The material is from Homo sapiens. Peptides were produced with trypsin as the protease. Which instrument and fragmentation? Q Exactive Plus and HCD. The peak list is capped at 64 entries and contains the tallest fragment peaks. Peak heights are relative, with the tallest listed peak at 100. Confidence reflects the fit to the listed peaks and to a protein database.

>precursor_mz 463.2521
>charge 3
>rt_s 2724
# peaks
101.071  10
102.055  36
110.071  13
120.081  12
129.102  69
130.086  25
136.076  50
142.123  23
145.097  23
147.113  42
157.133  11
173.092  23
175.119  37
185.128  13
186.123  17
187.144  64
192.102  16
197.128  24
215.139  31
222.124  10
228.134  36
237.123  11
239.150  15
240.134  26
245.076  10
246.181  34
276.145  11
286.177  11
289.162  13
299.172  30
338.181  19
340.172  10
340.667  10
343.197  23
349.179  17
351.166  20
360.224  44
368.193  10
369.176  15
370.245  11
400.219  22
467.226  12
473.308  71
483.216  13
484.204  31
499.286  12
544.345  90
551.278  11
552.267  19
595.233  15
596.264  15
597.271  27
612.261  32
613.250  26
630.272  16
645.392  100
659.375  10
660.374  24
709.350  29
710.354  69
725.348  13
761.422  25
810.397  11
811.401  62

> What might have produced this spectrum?
QKEDELTALNVK (prob. 99%)

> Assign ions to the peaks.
{"y6": 645.392, "y5": 544.345, "y4": 473.308, "y1-H2O": 129.102, "y3": 360.224, "y1": 147.113, "imm E": 102.055, "y2": 246.181, "b5-H2O": 612.261, "b4-NH3": 484.204, "int(ALN)": 299.172, "b5-NH3": 613.250, "b2-NH3": 240.134, "y1-NH3": 130.086, "y3-NH3": 343.197, "int(TALN)": 400.219, "b5": 630.272, "b3-NH3": 369.176, "b2-H2O": 239.150, "b4-H2O": 483.216, "b6-H2O": 725.348, "b2-H2O²⁺": 120.081, "int(LTA)": 286.177, "a1": 101.071, "b3-H2O": 368.193}

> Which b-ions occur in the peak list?
b5.

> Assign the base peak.
mz=645.392; ion=y6; description=the last 6 residues (TALNVK), charge 1+

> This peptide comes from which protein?
Mediator of RNA polymerase II transcription subunit 12 (MED12, Q93074), residues 31 to 42.